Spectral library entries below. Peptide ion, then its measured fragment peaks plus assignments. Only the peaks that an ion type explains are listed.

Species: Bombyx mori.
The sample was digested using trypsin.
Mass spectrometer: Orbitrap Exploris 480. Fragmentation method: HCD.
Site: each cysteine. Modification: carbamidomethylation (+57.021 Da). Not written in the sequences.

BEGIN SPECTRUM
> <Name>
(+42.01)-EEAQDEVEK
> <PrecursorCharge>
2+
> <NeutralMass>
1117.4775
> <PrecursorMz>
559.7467
129.103 [47] = y1-H2O
130.087 [23] = y1-NH3
144.066 [76] = a1
147.113 [45] = y1
200.104 [13] = int(AQ)
245.078 [13] = int(DE)
258.145 [27] = y2-H2O
273.108 [42] = a2
276.156 [30] = y2
283.093 [44] = b2-H2O
301.103 [17] = b2
344.148 [10] = a3
373.137 [11] = int(QDE)
375.225 [23] = y3
444.170 [14] = int(EAQD)
504.269 [18] = y4
619.295 [48] = y5
729.345 [11] = y6-H2O
730.329 [37] = y6-NH3
747.355 [33] = y6
818.392 [100] = y7
947.435 [13] = y8
END SPECTRUM
Conf.: 85%